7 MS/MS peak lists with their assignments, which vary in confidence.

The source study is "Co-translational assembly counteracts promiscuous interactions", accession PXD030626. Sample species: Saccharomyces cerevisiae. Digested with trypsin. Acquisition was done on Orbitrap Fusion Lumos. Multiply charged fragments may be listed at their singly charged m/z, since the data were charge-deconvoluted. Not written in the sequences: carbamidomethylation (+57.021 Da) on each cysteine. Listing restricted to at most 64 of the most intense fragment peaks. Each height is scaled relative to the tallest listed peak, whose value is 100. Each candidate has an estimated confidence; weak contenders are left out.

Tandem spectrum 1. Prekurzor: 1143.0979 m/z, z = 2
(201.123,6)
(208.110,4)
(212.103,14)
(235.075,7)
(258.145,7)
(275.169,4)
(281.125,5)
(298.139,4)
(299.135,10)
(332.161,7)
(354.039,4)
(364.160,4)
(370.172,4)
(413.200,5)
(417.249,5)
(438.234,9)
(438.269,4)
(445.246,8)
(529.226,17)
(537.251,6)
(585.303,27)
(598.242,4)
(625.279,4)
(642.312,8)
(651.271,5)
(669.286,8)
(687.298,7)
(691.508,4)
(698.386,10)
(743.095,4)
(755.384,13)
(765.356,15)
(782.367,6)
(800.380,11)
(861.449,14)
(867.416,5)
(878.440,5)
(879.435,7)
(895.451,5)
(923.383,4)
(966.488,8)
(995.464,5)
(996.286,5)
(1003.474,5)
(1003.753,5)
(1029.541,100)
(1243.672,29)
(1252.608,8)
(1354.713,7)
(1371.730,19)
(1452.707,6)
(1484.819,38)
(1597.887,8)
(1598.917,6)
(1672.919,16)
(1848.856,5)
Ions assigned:
m/z 275.169: y2 +QK
m/z 438.234: y3 +Y
m/z 585.303: y4 +F
m/z 698.386: y5 +I
m/z 861.449: y6 +Y
m/z 1029.541: y8 +PA
m/z 1243.672: y10 +TI
m/z 1371.730: y11 +Q
m/z 1484.819: y12 +L
m/z 1597.887: y13 +I
m/z 370.172: b4
m/z 687.298: b7 +STE
m/z 800.380: b8 +I
m/z 258.145: y2-NH3
m/z 1354.713: y11-NH3
m/z 669.286: b7-H2O
m/z 782.367: b8-H2O
m/z 895.451: b9-H2O
m/z 212.103: internal PN
m/z 281.125: internal SPN-H2O
m/z 299.135: internal SPN
m/z 332.161: internal PAY
m/z 445.246: internal IPAY
m/z 529.226: internal PNSTE
m/z 642.312: internal PNSTEI
Call: ASPNSTEILQTIPAYIFYQK as its M+1 isotope
Confidence: almost certain
Modified residues: none | Calculated monoisotopic mass: 2283.1787 Da | Share of listed intensity explained: 67% | Bond coverage: 11 of 19 | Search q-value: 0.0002 | Stretches of unproven order: A1-N4, S5-E7, T11-I12, P13-A14, Q19-K20

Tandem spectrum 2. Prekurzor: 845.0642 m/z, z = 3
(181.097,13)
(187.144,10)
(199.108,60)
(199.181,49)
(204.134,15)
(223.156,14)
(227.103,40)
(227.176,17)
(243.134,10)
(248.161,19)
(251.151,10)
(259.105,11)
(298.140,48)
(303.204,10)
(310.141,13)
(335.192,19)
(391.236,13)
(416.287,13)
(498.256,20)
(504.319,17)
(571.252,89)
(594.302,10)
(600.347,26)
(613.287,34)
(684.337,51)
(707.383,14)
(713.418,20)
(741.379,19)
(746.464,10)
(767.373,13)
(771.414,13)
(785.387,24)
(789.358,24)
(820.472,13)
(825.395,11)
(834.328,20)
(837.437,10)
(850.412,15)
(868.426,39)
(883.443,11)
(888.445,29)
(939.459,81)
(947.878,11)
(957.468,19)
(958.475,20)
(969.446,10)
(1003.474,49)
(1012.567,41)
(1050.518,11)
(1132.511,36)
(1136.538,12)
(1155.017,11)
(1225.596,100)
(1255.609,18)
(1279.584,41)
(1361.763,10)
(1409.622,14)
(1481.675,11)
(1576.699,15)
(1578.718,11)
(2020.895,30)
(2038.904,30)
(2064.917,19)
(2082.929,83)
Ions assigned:
m/z 248.161: y2 +TK
m/z 335.192: y3 +S
m/z 498.256: y4 +Y
m/z 613.287: y5 +D
m/z 741.379: y6 +K
m/z 888.445: y7 +F
m/z 1003.474: y8 +D
m/z 1132.511: y9 +E
m/z 1279.584: y10 +F
m/z 1576.699: y13 +PAE
m/z 571.252: b4
m/z 684.337: b5 +I
m/z 785.387: b6 +T
m/z 957.468: b8 +TA
m/z 298.140: y5-H2O(2+)
m/z 767.373: b6-H2O
m/z 868.426: b7-H2O
m/z 939.459: b8-H2O
m/z 243.134: a2
m/z 223.156: internal HI-CO
m/z 251.151: internal HI
m/z 958.475: b8 13C
Call: [Formyl]-EIYHITTAPAEFEDFKDYSTK
Confidence: about even

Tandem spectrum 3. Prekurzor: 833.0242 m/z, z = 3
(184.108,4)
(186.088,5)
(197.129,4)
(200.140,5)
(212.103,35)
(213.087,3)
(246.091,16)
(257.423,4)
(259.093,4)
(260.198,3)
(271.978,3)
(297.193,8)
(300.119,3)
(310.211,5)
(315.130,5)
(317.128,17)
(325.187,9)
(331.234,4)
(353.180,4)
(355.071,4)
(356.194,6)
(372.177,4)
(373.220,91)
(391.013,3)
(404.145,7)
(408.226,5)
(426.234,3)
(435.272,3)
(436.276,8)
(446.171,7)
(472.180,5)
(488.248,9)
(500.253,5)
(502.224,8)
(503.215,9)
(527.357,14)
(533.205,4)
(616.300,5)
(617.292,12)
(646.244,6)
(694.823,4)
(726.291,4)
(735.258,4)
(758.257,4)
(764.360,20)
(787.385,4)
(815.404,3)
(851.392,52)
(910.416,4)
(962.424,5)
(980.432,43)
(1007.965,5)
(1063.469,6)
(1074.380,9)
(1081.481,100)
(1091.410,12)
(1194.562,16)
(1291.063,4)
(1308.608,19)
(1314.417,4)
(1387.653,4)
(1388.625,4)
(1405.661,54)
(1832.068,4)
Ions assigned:
m/z 373.220: y3 +PTR
m/z 488.248: y4 +D
m/z 617.292: y5 +E
m/z 764.360: y6 +F
m/z 851.392: y7 +S
m/z 980.432: y8 +E
m/z 1081.481: y9 +T
m/z 1194.562: y10 +I
m/z 1308.608: y11 +N
m/z 1405.661: y12 +P
m/z 246.091: b2 +MN
m/z 317.128: b3 +A
m/z 446.171: b4 +E
m/z 533.205: b5 +S
m/z 735.258: b7 +SD
m/z 1091.410: b11
m/z 356.194: y3-NH3
m/z 962.424: y8-H2O
m/z 1063.469: y9-H2O
m/z 1387.653: y12-H2O
m/z 1388.625: y12-NH3
m/z 694.823: y12-NH3(2+)
m/z 1074.380: b11-NH3
m/z 184.108: internal PN-CO
m/z 186.088: internal NA
m/z 212.103: internal PN
m/z 213.087: internal DP
m/z 315.130: internal NAE
m/z 325.187: internal PNI
m/z 404.145: internal SSDN
m/z 426.234: internal PNIT
Call: MNAESSDNGNAPNITESFEDPTR as its M+1 isotope
Confidence: almost certain
Modified residues: none | Calculated monoisotopic mass: 2495.0507 Da | Share of listed intensity explained: 79% | Bond coverage: 15 of 22 | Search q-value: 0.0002 | Stretches of unproven order: M1-N2, S6-D7, N8-A11, P21-R23

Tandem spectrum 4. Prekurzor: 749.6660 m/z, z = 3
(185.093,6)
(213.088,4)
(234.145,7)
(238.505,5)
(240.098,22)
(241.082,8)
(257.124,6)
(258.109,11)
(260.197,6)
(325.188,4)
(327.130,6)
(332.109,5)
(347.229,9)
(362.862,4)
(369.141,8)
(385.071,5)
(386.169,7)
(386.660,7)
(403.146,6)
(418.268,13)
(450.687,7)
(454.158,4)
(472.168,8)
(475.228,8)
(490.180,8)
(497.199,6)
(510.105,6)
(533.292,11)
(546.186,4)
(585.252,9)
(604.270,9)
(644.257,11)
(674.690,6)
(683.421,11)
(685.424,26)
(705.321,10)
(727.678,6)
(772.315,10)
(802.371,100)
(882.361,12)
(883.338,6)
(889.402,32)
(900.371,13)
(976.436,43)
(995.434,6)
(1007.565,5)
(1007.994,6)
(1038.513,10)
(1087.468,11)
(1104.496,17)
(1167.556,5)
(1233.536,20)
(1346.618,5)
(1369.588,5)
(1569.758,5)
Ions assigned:
m/z 475.228: y4
m/z 604.270: y5 +E
m/z 705.321: y6 +T
m/z 802.371: y7 +P
m/z 889.402: y8 +S
m/z 976.436: y9 +S
m/z 1104.496: y10 +Q
m/z 1233.536: y11 +E
m/z 1346.618: y12 +I
m/z 258.109: b2 +QE
m/z 644.257: b5 +EQE
m/z 772.315: b6 +Q
m/z 900.371: b7 +Q
m/z 1087.468: y10-NH3
m/z 240.098: b2-H2O
m/z 241.082: b2-NH3
m/z 369.141: b3-H2O
m/z 497.199: b4-H2O
m/z 882.361: b7-H2O
m/z 883.338: b7-NH3
m/z 185.093: internal SP
m/z 257.124: internal QQ
m/z 386.169: internal QEQ
Call: QEEQEQQIEQSSPTEANDR as its M+1 isotope
Confidence: almost certain
Modified residues: none | Calculated monoisotopic mass: 2244.9731 Da | Share of listed intensity explained: 62% | Bond coverage: 12 of 18 | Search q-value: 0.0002 | Stretches of unproven order: Q1-E2, E3-E5, A16-R19

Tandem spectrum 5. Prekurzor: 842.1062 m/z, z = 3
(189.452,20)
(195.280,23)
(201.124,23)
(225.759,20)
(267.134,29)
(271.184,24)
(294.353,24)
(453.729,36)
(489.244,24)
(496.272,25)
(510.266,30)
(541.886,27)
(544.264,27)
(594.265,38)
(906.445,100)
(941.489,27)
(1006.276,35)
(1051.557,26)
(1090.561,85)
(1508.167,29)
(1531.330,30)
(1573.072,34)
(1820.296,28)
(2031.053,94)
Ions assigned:
m/z 267.134: y2 +TF
m/z 594.265: b5
m/z 906.445: b8 +IQA
m/z 453.729: b8(2+)
m/z 510.266: b9(2+) +I
m/z 1090.561: b10 +A
m/z 2031.053: b18
Call: NDNHIIQAIALLDQLDKDINTF
Confidence: highly likely
Modified residues: none | Calculated monoisotopic mass: 2523.2969 Da | Precursor mass error: -0.1 ppm | Share of listed intensity explained: 48% | Bond coverage: 6 of 21 | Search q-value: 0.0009 | Stretches of unproven order: N1-I5, I6-A8, L11-D18, I19-N20, T21-F22

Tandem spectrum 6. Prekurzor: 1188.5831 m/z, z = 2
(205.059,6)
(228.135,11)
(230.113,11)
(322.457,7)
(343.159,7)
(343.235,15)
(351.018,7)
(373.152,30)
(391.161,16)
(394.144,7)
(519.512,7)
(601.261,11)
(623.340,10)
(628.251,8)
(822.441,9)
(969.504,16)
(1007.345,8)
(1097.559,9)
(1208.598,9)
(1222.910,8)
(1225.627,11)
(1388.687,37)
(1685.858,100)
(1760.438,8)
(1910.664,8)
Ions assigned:
m/z 623.340: y5
m/z 822.441: y7 +QA
m/z 969.504: y8 +F
m/z 1097.559: y9 +Q
m/z 1225.627: y10 +Q
m/z 1388.687: y11 +Y
m/z 1685.858: y14 +PSL
m/z 391.161: b3 +EFN
m/z 1208.598: y10-NH3
m/z 373.152: b3-H2O
m/z 601.261: b5-H2O
m/z 228.135: internal NL
m/z 343.159: internal NLD
Call: EFNLDAPSLYQQFQASEFIK as its M+1 isotope
Confidence: highly likely
Modified residues: none | Calculated monoisotopic mass: 2374.1481 Da | Share of listed intensity explained: 74% | Bond coverage: 8 of 19 | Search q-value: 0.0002 | Stretches of unproven order: E1-N3, L4-A6, P7-L9, Q14-A15, S16-K20

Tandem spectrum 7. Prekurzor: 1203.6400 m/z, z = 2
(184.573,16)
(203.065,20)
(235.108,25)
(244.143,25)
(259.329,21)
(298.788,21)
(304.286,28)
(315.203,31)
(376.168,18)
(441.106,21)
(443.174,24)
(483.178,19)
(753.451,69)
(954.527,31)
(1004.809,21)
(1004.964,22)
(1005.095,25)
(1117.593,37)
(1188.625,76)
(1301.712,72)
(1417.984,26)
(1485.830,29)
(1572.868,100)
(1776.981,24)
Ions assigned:
m/z 315.203: y3 +APK
m/z 753.451: y7
m/z 954.527: y9 +SN
m/z 1117.593: y10 +Y
m/z 1188.625: y11 +A
m/z 1301.712: y12 +L
m/z 1485.830: y14 +AL
m/z 1572.868: y15 +S
m/z 235.108: b2 +FS
Call: FSGQLSNVSALLAYSNPLVEAPK as its M+1 isotope
Confidence: highly likely
Modified residues: none | Calculated monoisotopic mass: 2404.2638 Da | Share of listed intensity explained: 59% | Bond coverage: 9 of 22 | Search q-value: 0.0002 | Stretches of unproven order: F1-S2, G3-V8, A10-L11, S15-N16, P17-E20, A21-K23